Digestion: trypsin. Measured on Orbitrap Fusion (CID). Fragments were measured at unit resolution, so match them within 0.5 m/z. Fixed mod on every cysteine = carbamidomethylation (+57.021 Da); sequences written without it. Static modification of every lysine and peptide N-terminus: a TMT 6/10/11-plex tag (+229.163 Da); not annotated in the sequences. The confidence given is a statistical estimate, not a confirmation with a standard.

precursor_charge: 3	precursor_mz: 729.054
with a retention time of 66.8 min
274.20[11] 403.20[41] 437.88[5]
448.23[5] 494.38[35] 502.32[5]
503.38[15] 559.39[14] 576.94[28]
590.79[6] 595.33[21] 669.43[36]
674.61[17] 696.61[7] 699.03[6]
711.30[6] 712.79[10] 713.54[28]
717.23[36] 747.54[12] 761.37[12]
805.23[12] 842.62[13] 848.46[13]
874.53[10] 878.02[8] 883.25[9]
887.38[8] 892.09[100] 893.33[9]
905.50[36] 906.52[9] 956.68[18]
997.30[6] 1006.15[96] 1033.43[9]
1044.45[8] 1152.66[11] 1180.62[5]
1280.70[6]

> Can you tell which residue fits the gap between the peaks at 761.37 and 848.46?
With a residue mass of 87.03, serine (S) matches the gap of 87.09.

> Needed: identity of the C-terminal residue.
R = arginine.

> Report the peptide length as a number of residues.
The peptide is 18 residues long.

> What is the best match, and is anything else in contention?
FAFPLSLFQGSSDGVEVR
Estimated probability: 0.99

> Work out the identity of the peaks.
274.20 = y2 | 403.20 = y3 | 448.23 = b2 | 502.32 = y4 | 503.38 = b7++ | 559.39 = y5 | 576.94 = b8++ | 590.79 = y11++ | 595.33 = b3 | 669.43 = b10++ | 674.61 = y6 or b4-H2O | 712.79 = b11++ | 747.54 = y14++ or b12-H2O++ | 761.37 = y7 | 805.23 = b13-H2O++ or b5 | 842.62 = b14++ | 848.46 = y8 | 874.53 = b6-H2O | 883.25 = b15-H2O++ | 887.38 = y9-H2O | 892.09 = b15++ | 905.50 = y9 | 906.52 = y9 isotope | 956.68 = b16++ | 997.30 = b17-H2O++ | 1006.15 = b17++ | 1033.43 = y10 | 1152.66 = b8 | 1180.62 = y11 | 1280.70 = b9